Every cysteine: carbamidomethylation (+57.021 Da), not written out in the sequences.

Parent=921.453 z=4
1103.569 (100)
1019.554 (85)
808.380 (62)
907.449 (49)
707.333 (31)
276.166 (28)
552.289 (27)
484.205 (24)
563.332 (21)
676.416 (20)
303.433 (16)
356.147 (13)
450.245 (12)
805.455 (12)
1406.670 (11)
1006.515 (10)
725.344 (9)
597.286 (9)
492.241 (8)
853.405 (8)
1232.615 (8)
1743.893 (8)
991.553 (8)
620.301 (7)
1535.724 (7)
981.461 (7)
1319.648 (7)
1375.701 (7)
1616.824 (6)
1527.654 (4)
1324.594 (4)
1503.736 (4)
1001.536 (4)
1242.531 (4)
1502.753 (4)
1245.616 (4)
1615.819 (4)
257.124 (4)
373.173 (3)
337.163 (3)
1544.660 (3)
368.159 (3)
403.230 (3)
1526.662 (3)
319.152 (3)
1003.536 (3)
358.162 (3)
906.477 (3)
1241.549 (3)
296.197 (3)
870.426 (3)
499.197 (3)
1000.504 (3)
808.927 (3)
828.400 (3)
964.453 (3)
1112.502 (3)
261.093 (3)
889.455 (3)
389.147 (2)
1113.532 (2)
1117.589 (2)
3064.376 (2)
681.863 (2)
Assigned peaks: {"257.12": "int(QQ)", "276.17": "y2", "296.20": "int(PVV)", "319.15": "b3-H2O", "337.16": "b3", "356.15": "int(PEE)", "358.16": "int(LED)", "403.23": "b7++", "450.25": "b4", "484.21": "int(PEEQ)", "492.24": "y4", "552.29": "y10++", "563.33": "b5", "597.29": "int(PEEQL)", "620.30": "y5", "676.42": "b6", "707.33": "y6", "725.34": "int(PEEQLQ)", "805.46": "b7", "808.38": "y7", "907.45": "y8", "991.55": "a9", "1000.50": "b17++", "1001.54": "b9-H2O", "1006.52": "y9", "1019.55": "b9", "1103.57": "y10", "1232.62": "y11", "1319.65": "y12", "1406.67": "y13", "1502.75": "b13", "1535.72": "y14", "1615.82": "b14", "1616.82": "b14 iso1", "1743.89": "b15"}
Candidate: HAQLLLEDVPEEQLQQQM(ox)ESSEPVVTSQTDTR as its M+1 isotope, probability 0.90
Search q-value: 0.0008

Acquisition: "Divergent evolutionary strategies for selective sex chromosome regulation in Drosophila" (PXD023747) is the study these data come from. The sample material stems from Drosophila virilis. FLAG pull-down; on-bead trypsin digestion, reduction, alkylation, desalting; Ultimate 3000 nanoLC, 15 cm ReproSil C18-AQ column, 50-min acetonitrile gradient; Q Exactive HF, data-dependent top-10 acquisition, label-free. enzyme=trypsin. The instrument in this experiment was Q Exactive HF; ions were fragmented by HCD.